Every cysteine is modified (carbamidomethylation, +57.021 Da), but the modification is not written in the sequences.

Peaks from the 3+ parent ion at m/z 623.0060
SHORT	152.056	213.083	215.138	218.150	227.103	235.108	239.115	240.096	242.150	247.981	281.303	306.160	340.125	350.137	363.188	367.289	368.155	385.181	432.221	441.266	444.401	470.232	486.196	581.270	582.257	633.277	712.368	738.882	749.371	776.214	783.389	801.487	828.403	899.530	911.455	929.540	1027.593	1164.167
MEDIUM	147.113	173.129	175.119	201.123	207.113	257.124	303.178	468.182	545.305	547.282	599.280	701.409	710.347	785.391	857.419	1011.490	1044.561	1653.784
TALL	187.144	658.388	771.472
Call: ENNQLLQQQILLEQR
How sure: 99%
Modified residues: none
Calculated monoisotopic mass: 1865.9959 Da
Mass error: +0.1 ppm
Cleavages seen: 11 of 14
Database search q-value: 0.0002
Protein match: Membrane insertase YidC/Oxa/ALB C-terminal domain-containing protein (oxa-1, O02207)
Measured neutral mass: 1865.996 Da
Assignments: 175.119 -> y1, 303.178 -> y2, 432.221 -> y3, 545.305 -> y4, 658.388 -> y5, 771.472 -> y6, 899.530 -> y7, 1027.593 -> y8, 486.196 -> b4, 599.280 -> b5, 712.368 -> b6, 441.266 -> y7-18^2+, 340.125 -> b3-18, 468.182 -> b4-18, 581.270 -> b5-18, 582.257 -> b5-17, 385.181 -> int(QQQ)

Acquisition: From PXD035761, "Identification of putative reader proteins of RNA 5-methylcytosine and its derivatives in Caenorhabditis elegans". The specimen is from Caenorhabditis elegans. Recorded for this sample: material: whole worm lysate, RNA bait pulldown; time: gravid adult; medium: NGM plates with E. coli HB101. Digestion of the proteins employed trypsin. MS/MS acquired on Q Exactive. Where isotope peaks gave a fragment's charge, it was converted to its singly charged m/z.